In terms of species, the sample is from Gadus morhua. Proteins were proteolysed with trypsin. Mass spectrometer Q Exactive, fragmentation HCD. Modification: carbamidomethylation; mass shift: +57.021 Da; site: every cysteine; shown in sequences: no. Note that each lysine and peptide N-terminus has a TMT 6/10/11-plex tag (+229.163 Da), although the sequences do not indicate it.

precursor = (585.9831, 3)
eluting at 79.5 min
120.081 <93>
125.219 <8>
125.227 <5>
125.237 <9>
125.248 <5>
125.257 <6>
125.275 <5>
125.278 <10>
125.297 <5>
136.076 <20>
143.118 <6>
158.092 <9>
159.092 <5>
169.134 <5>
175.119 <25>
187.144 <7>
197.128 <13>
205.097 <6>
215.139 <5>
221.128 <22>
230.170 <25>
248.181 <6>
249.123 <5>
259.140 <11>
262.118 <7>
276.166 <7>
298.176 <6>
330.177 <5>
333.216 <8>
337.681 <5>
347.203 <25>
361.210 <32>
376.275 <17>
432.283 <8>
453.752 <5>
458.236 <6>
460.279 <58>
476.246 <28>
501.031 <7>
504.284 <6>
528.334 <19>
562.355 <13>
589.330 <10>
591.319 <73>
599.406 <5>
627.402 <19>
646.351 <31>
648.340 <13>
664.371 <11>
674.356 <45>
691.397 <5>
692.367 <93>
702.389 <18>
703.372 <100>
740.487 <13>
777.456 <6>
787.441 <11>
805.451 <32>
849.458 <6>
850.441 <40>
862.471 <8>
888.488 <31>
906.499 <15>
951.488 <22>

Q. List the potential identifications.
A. MVMTLTFGGIQ[Deamidated]ATR
How sure: 0.99

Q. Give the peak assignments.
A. y1 175.12, y2 276.17, y3 347.20, y4 476.25, y5 589.33, y6 646.35, y7 703.37, y8 850.44, y9 951.49, b1 361.21, b2 460.28, b3 591.32, b4 692.37, b5 805.45, b6 906.50, y1-NH3 158.09, y2-NH3 259.14, y3-NH3 330.18, y4-H2O 458.24, b4-H2O 674.36, b5-H2O 787.44, b6-H2O 888.49, a1 333.22, a2 432.28, a4 664.37, a5 777.46, TL-CO internal 187.14, TL-H2O internal 197.13, FG internal 205.10, TL internal 215.14, TF-CO internal 221.13, TF internal 249.12, FGG internal 262.12, imm(F) 120.08, whole tag 230.17

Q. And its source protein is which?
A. Cellular retinoic acid-binding protein 1 (fabp7a, A0A8C5F734), residues 114 to 127.